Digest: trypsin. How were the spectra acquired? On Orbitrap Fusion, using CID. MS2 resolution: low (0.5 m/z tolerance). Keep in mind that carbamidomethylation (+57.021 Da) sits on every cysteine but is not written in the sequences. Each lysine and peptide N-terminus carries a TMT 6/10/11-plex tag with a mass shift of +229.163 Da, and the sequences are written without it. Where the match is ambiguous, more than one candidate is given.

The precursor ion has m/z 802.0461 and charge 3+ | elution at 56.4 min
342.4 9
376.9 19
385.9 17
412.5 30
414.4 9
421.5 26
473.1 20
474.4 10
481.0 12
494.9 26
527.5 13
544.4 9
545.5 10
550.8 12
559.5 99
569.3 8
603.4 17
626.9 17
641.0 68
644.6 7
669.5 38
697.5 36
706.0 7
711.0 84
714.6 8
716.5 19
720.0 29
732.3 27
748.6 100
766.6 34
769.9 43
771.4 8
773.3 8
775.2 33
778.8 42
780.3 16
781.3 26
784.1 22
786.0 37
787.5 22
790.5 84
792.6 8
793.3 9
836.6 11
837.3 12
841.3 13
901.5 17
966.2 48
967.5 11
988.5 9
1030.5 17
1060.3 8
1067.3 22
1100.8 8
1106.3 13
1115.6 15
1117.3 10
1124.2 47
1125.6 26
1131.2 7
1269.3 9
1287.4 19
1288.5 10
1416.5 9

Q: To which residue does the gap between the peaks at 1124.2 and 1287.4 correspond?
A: The two peaks differ by 163.2; this matches tyrosine (Y), residue mass 163.1.

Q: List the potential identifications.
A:
  TTHNSAFEYGTYAEEEGLR (confident, 99%)

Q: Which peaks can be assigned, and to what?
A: 559.5: b8 2+, 641.0: b9 2+, 966.2: y8, 1124.2: y10, 769.9: b5, 669.5: b10 2+, 720.0: b11 2+, 732.3: y6, 494.9: b7 2+, 1067.3: y9, 1287.4: y11, 901.5: b14 2+, 1030.5: b16 2+, 1115.6: b18 2+, 841.3: b6, 1106.3: b18-H2O 2+ or y10-H2O, 837.3: b13 2+, 1117.3: b8, 1288.5: y11 M+1, 988.5: b7, 1416.5: y12, 773.3: y13-H2O 2+, 569.3: b3, 644.6: y11 2+

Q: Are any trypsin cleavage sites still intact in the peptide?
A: None.